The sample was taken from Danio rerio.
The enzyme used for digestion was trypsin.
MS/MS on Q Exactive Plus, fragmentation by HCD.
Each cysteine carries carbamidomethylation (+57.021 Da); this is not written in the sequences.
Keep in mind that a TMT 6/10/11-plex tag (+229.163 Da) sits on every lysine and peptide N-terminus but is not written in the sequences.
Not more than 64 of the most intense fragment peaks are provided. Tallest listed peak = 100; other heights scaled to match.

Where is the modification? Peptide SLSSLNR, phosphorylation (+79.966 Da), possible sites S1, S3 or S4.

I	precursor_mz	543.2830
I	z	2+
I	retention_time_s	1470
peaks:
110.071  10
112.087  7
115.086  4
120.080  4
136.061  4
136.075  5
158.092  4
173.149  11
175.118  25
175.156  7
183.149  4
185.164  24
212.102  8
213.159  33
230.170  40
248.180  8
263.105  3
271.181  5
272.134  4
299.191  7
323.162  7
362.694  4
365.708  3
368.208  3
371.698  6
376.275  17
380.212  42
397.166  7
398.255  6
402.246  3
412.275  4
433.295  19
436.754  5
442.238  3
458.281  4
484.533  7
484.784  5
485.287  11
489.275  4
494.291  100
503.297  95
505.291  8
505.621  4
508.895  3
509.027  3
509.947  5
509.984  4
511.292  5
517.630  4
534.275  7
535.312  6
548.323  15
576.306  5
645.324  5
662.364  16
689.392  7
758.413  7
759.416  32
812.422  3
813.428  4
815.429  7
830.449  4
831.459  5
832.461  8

Modification site S1, peptide S(+79.97)LSSLNR. Modification at S1 explains b1 at 397.166, y5 at 576.306 and y6 at 689.392; modification at S3 does not. For b1 at 397.166, y5 at 576.306 and y6 at 689.392, S1 gives a match and placement on S4 gives none.

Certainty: 85%
Close rivals: S(+79.97)ISSLNR - 15%
Interpreted peaks for the first candidate: immonium R-NH3 at 112.087, y1-NH3 at 158.092, y1 at 175.118, intact tag at 230.170, y2-NH3 at 272.134, b1 at 397.166, y3 at 402.246, b2-H3PO4 at 412.275, y4 at 489.275, precursor-H3PO4++ at 494.291, precursor-H2O++ at 534.275, y5 at 576.306, y6 at 689.392